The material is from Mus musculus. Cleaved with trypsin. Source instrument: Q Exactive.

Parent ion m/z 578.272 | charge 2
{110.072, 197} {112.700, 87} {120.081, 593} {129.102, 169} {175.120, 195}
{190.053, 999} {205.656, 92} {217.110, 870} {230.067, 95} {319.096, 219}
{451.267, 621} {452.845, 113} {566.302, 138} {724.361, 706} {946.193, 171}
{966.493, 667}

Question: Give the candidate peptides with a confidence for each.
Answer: [Acetyl]-M[Oxidation]ELSADYLR
Assignment confidence: 0.99

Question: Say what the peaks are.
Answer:
175.12 y(1)
190.05 b(1)
319.10 b(2)
451.27 y(3)
724.36 y(6)
966.49 y(8)

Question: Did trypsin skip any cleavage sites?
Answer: No.